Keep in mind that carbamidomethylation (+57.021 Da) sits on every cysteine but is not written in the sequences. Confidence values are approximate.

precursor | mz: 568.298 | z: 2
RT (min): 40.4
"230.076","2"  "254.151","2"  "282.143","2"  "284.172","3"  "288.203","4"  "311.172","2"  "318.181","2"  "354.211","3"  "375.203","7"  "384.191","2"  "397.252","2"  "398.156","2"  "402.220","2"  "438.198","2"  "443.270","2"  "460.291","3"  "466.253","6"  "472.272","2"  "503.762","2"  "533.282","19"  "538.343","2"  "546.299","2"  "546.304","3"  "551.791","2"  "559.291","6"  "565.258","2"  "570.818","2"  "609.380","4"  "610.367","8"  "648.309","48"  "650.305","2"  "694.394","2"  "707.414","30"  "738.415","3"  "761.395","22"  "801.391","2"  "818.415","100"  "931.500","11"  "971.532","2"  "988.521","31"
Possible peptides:
  FGLGLDNMLR (99%)
Mods: none; Monoisotopic mass: 1134.5856 Da; Share of listed intensity explained: 74%; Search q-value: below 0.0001; Order not fixed by the main ion series: N7-M8, L9-R10
What each peak is: [(230.076, "int(DN)"), (288.203, "y2"), (318.181, "b3"), (375.203, "b4"), (402.220, "y3-NH3"), (466.253, "y8++"), (533.282, "y4"), (559.291, "parent-H2O++"), (648.309, "y5"), (761.395, "y6"), (801.391, "y7-NH3"), (818.415, "y7"), (931.500, "y8"), (988.521, "y9")]

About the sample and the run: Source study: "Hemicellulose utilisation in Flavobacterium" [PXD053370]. The analysed material came from Flavobacterium sp. F52. Digested with trypsin. Spectra from Orbitrap Fusion.